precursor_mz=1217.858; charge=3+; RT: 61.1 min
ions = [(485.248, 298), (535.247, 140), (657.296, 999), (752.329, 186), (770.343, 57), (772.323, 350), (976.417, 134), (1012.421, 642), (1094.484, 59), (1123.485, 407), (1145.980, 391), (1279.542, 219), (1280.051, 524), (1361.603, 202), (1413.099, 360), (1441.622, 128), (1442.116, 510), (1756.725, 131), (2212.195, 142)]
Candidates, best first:
* GSQGSQGPAGP[+15.9949]PGPP[+15.9949]GP[+15.9949]PGP[+15.9949]PGPSGGGYDFGFDGDFYR (unlikely, 10%)
* GSQGSQGPAGPP[+15.9949]GP[+15.9949]PGP[+15.9949]PGP[+15.9949]PGPSGGGYDFGFDGDFYR (unlikely, 10%)
* GSQGSQGPAGP[+15.9949]PGP[+15.9949]PGPP[+15.9949]GP[+15.9949]PGPSGGGYDFGFDGDFYR (unlikely, 10%)
* GSQGSQGPAGP[+15.9949]PGP[+15.9949]PGP[+15.9949]PGPP[+15.9949]GPSGGGYDFGFDGDFYR (unlikely, 10%)
These differ only in where the modification sits.
Neutral mass: 3650.552 Da
Fragment annotation (first sequence): y3 485.25 | int(P[+15.9949]PGPP[+15.9949]G) 535.25 | y5 657.30 | b9-H2O 752.33 | b9 770.34 | y6 772.32 | y8 976.42 | y19^2+ 1012.42 | b13 1094.48 | y9 1123.49 | y22^2+ 1145.98 | y25^2+ 1279.54 | y25^2+ M+1 1280.05 | b16 1361.60 | y28^2+ 1413.10 | y29^2+ 1441.62 | y16 1756.73

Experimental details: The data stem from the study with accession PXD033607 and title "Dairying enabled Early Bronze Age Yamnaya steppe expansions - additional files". Digestion: trypsin. Spectra from Q Exactive HF.